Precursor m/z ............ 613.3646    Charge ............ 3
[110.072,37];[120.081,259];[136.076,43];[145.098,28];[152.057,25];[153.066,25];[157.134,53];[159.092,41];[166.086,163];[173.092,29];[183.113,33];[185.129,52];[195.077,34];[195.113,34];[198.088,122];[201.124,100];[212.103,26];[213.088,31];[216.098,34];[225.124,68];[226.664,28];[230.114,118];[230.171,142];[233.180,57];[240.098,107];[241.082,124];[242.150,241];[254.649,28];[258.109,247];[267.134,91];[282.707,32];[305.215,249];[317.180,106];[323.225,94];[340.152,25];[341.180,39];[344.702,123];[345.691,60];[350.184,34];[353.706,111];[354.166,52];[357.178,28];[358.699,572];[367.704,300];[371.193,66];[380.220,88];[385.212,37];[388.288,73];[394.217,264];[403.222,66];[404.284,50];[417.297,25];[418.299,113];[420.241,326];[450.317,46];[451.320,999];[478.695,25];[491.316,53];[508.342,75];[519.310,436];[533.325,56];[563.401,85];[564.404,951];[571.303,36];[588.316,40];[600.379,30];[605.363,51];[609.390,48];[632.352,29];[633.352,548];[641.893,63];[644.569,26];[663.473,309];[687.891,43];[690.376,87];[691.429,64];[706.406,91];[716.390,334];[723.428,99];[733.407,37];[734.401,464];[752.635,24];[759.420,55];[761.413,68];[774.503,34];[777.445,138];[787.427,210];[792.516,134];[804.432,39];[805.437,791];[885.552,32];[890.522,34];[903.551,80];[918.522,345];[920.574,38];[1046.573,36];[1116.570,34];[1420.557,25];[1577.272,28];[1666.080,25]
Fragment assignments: {"451.320": "y(1)+", "564.404": "y(2)+", "282.707": "y(2)++", "663.473": "y(3)+", "792.516": "y(4)+", "920.574": "y(5)+", "420.241": "b(1)+", "519.310": "b(2)+", "633.352": "b(3)+", "734.401": "b(4)+", "805.437": "b(5)+", "918.522": "b(6)+", "1046.573": "b(7)+", "774.503": "y(4)-H2O+", "903.551": "y(5)-NH3+", "716.390": "b(4)-H2O+", "787.427": "b(5)-H2O+", "491.316": "a(2)+", "605.363": "a(3)+", "706.406": "a(4)+", "777.445": "a(5)+", "890.522": "a(6)+", "145.098": "int(TA-CO)", "157.134": "int(AL-CO)", "173.092": "int(TA)", "185.129": "int(AL)", "198.088": "int(NT-H2O)", "216.098": "int(NT)", "230.114": "int(QE-CO)", "240.098": "int(QE-H2O)", "242.150": "int(LQ)", "258.109": "int(QE)", "357.178": "int(QEV)", "371.193": "int(LQE)", "305.215": "cleaved tag"}
Best candidate: (tmtpro)-DVNTALQEVLK(tmtpro) - 99%
Calculated mass: 1837.0806 Da; Precursor mass error: -4.7 ppm; Cleavages seen: 10 of 10; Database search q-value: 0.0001; Organism: Homo sapiens; Neutral mass: 1837.072 Da; Residues whose order the peaks leave open: none

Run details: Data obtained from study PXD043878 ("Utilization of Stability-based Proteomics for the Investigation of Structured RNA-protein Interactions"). Sample species: Homo sapiens. Sample details: strain: LNCaP; material: nuclear lysate. enzyme=trypsin. Instrument: Orbitrap Exploris 480; fragmentation: HCD.